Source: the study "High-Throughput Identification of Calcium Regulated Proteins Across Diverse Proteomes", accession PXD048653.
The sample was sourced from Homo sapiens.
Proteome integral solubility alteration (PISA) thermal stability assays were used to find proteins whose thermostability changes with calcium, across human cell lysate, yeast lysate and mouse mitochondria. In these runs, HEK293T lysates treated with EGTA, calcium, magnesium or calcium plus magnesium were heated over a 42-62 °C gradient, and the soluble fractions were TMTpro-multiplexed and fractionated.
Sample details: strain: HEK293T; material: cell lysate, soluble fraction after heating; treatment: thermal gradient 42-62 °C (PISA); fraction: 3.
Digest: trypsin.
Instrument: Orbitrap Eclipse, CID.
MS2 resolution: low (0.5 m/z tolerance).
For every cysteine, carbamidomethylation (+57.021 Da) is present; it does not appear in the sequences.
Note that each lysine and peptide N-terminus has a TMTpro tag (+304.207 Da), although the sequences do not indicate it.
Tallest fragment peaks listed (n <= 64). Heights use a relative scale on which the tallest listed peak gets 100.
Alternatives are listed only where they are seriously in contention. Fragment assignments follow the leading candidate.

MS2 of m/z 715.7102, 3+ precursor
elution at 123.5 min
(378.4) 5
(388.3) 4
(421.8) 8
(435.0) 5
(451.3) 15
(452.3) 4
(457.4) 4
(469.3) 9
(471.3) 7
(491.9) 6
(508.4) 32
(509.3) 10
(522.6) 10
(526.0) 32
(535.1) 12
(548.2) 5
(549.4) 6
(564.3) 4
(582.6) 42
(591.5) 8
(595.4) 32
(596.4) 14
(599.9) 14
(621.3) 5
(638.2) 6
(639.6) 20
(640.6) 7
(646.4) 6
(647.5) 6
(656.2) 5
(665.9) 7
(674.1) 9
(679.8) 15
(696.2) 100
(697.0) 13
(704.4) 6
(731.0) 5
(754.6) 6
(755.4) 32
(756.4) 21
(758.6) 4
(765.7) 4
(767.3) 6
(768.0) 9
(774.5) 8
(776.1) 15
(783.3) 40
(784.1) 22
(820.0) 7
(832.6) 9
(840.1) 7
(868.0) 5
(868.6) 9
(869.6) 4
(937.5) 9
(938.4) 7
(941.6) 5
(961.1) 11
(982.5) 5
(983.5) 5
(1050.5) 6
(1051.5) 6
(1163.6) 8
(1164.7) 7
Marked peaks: 451.3 y1 +K; 508.4 y2 +G; 595.4 y3 +S; 755.4 y4 +C; 868.6 y5 +L; 982.5 y6 +N; 491.9 y6++; 937.5 b5; 469.3 b5++; 1050.5 b6 +L; 526.0 b6++; 1163.6 b7 +L; 582.6 b7++; 639.6 b8++ +N; 696.2 b9++ +L; 776.1 b10++ +C; 452.3 y1 isotope; 509.3 y2 isotope; 596.4 y3 isotope; 869.6 y5 isotope; 1164.7 b7 isotope
First choice: ENMEELLNLCSGK
Match confidence: confident
PTMs: only the fixed ones
Formula: C78[13C]14H155N19[15N]4O30S2
Monoisotopic mass: 2144.1103 Da
Precursor mass error: -0.7 ppm
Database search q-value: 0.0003
Order taken from the database: E1-E5